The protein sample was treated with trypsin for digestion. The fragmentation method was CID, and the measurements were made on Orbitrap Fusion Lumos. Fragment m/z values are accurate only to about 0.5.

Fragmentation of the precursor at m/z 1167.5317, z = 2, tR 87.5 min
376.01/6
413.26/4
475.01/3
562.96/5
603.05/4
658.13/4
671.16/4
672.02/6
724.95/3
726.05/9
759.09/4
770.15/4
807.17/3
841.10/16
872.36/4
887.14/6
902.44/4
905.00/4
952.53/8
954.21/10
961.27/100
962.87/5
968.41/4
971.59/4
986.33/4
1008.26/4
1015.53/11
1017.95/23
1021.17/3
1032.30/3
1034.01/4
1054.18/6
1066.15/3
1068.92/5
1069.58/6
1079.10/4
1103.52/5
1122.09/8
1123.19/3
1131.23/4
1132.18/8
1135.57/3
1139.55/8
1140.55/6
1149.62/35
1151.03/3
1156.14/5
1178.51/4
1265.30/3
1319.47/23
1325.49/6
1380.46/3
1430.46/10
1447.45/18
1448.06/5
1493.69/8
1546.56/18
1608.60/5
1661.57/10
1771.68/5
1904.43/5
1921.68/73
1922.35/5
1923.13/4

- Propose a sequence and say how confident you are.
  1. VAEIPYDVQYSDIDYMNGNK (near certain)

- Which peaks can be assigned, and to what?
  - 413.26: b4
- 562.96: y5
- 726.05: y6
- 770.15: b7-H2O
- 841.10: y7
- 887.14: b8
- 952.53: y16-H2O++
- 954.21: y8
- 961.27: y16++
- 1015.53: b9
- 1017.95: y17++
- 1069.58: y9
- 1178.51: b10
- 1265.30: b11
- 1319.47: y11
- 1380.46: b12
- 1430.46: y12-NH3
- 1447.45: y12
- 1493.69: b13
- 1546.56: y13
- 1608.60: b14
- 1661.57: y14
- 1771.68: b15
- 1921.68: y16

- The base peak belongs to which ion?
  Ion y16++ is the peak at m/z 961.27: the last 16 residues (PYDVQYSDIDYMNGNK), charge 2+.